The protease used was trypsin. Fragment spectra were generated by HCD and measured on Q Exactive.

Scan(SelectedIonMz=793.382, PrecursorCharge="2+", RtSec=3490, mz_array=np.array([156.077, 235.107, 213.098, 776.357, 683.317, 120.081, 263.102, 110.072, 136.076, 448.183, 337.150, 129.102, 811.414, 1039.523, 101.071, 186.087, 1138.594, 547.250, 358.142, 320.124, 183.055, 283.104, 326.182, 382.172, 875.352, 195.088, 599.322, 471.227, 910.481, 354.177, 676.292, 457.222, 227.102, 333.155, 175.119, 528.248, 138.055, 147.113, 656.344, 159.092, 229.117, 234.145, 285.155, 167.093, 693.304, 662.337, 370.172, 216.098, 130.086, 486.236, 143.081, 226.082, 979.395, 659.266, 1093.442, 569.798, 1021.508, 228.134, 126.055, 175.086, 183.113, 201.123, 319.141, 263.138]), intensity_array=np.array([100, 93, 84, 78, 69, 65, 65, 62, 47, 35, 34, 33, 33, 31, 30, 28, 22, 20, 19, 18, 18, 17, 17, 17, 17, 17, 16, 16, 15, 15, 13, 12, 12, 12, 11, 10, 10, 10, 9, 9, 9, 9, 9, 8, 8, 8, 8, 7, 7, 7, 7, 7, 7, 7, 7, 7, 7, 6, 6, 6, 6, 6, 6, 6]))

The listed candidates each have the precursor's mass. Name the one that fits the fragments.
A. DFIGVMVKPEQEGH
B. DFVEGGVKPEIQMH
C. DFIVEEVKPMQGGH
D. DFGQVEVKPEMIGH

The answer is DFGQVEVKPEMIGH, option D. Counting the matched b and y ions gives 4 for A, 3 for B, 4 for C and 16 for D.

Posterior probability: 90%
Peaks accounted for:
156.077	y1
235.107	a2
213.098	y2
683.317	y6
120.081	imm. F
263.102	b2
110.072	imm. H
448.183	b4
811.414	y7
1039.523	y9
101.071	imm. Q
186.087	int GQ
1138.594	y10
547.250	b5
358.142	int PEM
320.124	b3
326.182	y3
195.088	y2-H2O
471.227	int PEMI
910.481	y8
676.292	b6
457.222	y4
227.102	int PE
333.155	int FGQ
528.248	int PEMIG
229.117	int VE
285.155	int GQV
662.337	y12++
486.236	int KPEM
659.266	b6-NH3
569.798	y10++
1021.508	y9-H2O
228.134	int QV
201.123	int VE-CO